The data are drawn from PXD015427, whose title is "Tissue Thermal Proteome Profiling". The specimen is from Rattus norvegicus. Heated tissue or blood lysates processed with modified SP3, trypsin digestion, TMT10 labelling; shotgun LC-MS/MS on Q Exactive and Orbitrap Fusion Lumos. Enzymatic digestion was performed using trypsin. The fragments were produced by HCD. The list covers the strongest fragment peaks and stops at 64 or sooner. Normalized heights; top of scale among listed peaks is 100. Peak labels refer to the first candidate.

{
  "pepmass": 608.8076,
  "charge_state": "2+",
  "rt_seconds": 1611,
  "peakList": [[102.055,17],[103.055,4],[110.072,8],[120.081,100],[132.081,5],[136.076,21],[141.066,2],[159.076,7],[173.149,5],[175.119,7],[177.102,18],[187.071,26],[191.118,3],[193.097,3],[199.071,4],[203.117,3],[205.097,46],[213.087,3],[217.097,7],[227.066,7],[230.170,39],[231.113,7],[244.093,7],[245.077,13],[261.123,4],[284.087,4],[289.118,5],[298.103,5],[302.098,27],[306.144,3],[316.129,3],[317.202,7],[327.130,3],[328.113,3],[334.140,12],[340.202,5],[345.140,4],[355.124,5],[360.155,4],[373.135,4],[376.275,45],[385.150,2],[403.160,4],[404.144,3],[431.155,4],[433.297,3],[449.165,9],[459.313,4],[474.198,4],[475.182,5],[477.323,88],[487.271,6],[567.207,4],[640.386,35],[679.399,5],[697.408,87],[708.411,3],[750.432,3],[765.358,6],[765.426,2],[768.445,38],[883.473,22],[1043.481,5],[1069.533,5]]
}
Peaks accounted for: y1+ +K[TMT6plex] (376.275), y2+ +T (477.323), y3+ +Y (640.386), y4+ +G (697.408), y5+ +A (768.445), y6+ +D (883.473), y8+ +GE (1069.533), b2+ +FG (205.097), b3+ +E (334.140), b4+ +D (449.165), y2-H2O+ (459.313), y4-H2O+ (679.399), y4-H2O++ (340.202), y5-H2O+ (750.432), b3-H2O+ (316.129), b4-H2O+ (431.155), a2+ (177.102), a3+ (306.144), internal GE-CO (159.076), internal GE (187.071), internal ED-H2O (227.066), internal DAG (244.093), internal ED (245.077), internal GED-H2O (284.087), internal GED (302.098), internal GEDA (373.135), imm. E (102.055), imm. F (120.081), imm. Y (136.076), tag ion (230.170)
Best match: FGEDAGYTK[TMT6plex] - very strong
Formula: C52[13C]4H82N11[15N]O18
Theoretical neutral mass: 1215.5975 Da
Intensity explained: 83%
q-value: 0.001
Order not fixed by the main ion series: none